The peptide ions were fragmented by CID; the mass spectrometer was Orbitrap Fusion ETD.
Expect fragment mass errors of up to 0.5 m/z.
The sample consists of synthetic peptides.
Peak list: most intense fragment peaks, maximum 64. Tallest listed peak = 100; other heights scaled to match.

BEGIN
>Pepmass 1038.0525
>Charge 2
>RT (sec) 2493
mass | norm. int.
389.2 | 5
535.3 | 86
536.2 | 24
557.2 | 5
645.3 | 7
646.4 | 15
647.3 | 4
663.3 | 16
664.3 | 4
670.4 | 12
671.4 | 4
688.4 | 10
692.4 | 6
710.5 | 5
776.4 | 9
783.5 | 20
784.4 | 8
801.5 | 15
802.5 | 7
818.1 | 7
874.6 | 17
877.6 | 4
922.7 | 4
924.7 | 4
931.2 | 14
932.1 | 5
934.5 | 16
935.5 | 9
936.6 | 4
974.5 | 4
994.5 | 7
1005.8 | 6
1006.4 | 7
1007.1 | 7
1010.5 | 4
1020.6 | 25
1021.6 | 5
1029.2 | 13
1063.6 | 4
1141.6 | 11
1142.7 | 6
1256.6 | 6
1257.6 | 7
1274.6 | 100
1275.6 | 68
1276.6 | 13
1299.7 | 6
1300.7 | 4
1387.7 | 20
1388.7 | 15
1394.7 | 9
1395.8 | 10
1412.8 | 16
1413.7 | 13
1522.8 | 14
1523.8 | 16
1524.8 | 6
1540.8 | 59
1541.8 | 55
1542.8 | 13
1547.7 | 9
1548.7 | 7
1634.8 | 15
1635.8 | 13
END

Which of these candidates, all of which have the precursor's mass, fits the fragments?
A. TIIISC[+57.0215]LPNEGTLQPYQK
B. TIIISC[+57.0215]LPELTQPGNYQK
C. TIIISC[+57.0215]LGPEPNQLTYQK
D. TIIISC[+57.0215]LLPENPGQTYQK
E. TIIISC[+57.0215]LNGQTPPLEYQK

TIIISC[+57.0215]LPNEGTLQPYQK, option A.

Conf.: 90%
Ion assignments:
y_4 535.3
y_4 iso1 536.2
y_5-H2O 645.3
y_5-NH3 646.4
y_5-NH3 iso1 647.3
y_5 663.3
y_5 iso1 664.3
b_6-H2O 670.4
b_6 688.4
y_6 776.4
b_7-H2O 783.5
b_7-H2O iso1 784.4
b_7 801.5
b_7 iso1 802.5
y_14++ 818.1
y_15++ 874.6
y_7 877.6
y_16++ 931.2
y_8 934.5
y_8 iso1 935.5
b_9-H2O 994.5
p-H2O++ 1029.2
y_9 1063.6
b_10 1141.6
b_10 iso1 1142.7
y_11-H2O 1256.6
y_11-NH3 1257.6
y_11 1274.6
y_11 iso1 1275.6
b_12 1299.7
b_12 iso1 1300.7
y_12 1387.7
y_12 iso1 1388.7
b_13-H2O 1394.7
b_13-NH3 1395.8
b_13 1412.8
b_13 iso1 1413.7
b_14-H2O 1522.8
b_14-NH3 1523.8
b_14-NH3 iso1 1524.8
b_14 1540.8
b_14 iso1 1541.8
y_13 1547.7
y_13 iso1 1548.7
y_14 1634.8
y_14 iso1 1635.8